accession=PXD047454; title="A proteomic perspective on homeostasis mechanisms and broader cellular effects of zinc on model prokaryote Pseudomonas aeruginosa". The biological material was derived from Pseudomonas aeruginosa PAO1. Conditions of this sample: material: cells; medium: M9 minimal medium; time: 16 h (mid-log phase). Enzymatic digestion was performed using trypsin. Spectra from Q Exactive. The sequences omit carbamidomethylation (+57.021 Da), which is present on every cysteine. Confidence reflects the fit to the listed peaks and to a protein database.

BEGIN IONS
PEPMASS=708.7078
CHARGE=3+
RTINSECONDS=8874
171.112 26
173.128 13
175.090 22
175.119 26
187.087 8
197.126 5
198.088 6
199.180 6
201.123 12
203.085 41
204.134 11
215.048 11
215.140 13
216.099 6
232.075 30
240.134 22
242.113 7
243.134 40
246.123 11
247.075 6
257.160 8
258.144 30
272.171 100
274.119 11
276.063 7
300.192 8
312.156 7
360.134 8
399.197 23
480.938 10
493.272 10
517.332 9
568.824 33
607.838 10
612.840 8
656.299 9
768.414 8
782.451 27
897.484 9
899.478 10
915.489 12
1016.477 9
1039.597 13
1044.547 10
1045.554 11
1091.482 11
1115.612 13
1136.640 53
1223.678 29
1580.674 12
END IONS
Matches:
1. ACQSVLEISPGSLGAHSLLGK, probability 45%
2. ACQSVLELSPGSLGAHSLLGK, probability 45%
Observed mass: 2123.102 Da
Annotated peaks, assuming the first:
y2	204.134
y5	517.332
y8	782.451
y11	1039.597
y12	1136.640
y12²⁺	568.824
y13	1223.678
b2	232.075
b3	360.134
y3-NH3	300.192
int(GSL-H2O)	240.134
int(SPG)	242.113
int(GSL)	258.144